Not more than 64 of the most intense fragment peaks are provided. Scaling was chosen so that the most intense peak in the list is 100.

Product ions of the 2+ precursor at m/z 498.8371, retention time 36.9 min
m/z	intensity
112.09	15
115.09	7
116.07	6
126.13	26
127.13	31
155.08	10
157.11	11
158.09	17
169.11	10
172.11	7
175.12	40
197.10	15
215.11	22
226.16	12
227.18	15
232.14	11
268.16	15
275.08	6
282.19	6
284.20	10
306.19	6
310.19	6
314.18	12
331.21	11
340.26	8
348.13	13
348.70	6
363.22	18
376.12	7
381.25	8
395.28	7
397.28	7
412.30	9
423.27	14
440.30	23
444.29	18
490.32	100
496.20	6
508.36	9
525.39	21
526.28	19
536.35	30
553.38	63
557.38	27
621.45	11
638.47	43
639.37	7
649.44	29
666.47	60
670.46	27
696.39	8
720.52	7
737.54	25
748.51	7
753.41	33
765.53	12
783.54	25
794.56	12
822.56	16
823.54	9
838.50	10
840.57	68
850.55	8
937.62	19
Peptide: RGLLLLVGR (prob. 99%)
Modifications: none
Calculated monoisotopic mass: 995.6604 Da
Explained intensity: 71%
Cleavages seen: 8 of 8
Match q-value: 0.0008
Taxon: Actinosynnema pretiosum
Order not shown by the fragments: none
What each peak is: 112.09 immonium R-NH3, 157.11 y1-H2O, 158.09 y1-NH3, 175.12 y1, 197.10 b2-NH3, 215.11 y2-NH3, 227.18 internal LL, 232.14 y2, 284.20 internal GLL, 310.19 b3-NH3, 314.18 y3-NH3, 331.21 y3, 340.26 internal LLL, 397.28 internal GLLL, 412.30 a4, 423.27 b4-NH3, 440.30 b4, 444.29 y4, 490.32 parent-NH3++, 525.39 a5, 536.35 b5-NH3, 553.38 b5, 557.38 y5, 638.47 a6, 649.44 b6-NH3, 666.47 b6, 670.46 y6, 737.54 a7, 748.51 b7-NH3, 765.53 b7, 783.54 y7, 794.56 a8, 822.56 b8, 823.54 y8-NH3, 840.57 y8

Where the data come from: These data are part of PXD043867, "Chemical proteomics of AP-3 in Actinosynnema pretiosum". The material is from Actinosynnema pretiosum. Mycelial lysate incubated with probe, UV 365 nm crosslinking, click to biotin-azide, streptavidin enrichment, on-bead trypsin digestion, TMT 126 (dead-YNE) / 127 (QG-YNE) labelling; nanoLC PepMap C18, Orbitrap Fusion Lumos. Recorded for this sample: strain: ATCC 31280; material: mycelium cell lysate; genotype: wild type; extract: photoaffinity probe pull-down, streptavidin enrichment; tmt mix: dead-YNE control probe (126) and QG-YNE AP-3 probe (127). Enzymatic digestion was performed using trypsin. Instrument: Orbitrap Fusion Lumos (fragmentation by HCD).